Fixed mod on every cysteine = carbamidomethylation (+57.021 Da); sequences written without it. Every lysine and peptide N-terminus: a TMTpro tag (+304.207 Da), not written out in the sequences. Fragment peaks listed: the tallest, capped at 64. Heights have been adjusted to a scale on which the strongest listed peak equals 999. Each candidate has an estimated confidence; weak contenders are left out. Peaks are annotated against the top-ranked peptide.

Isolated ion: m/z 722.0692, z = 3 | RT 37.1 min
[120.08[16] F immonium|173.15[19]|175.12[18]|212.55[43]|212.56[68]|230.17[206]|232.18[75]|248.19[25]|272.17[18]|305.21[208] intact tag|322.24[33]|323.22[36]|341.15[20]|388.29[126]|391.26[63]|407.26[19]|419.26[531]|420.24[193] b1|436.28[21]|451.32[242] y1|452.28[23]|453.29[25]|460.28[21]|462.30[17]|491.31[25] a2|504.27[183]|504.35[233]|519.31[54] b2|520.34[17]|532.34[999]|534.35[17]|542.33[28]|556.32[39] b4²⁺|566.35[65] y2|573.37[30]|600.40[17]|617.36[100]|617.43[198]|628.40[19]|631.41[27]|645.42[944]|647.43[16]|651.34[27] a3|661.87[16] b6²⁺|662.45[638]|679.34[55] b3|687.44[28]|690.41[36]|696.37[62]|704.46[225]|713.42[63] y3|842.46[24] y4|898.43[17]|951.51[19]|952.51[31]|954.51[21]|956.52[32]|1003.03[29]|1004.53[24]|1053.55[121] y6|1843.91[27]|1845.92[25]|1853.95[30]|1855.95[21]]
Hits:
#1 DVCKPNEFDK (high, 90%)
Chemical formula: C77[13C]21H157N17[15N]6O28S | Monoisotopic mass: 2163.1816 Da | Bond coverage: 8 of 9 | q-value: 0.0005 | From protein: Protein Shroom2 (Shroom2, Q7TP36)

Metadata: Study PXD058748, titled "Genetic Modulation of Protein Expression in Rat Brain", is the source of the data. The sample was sourced from Rattus norvegicus. Conditions of this sample: material: whole brain. The digesting enzyme was trypsin. Measured on Orbitrap Fusion (HCD).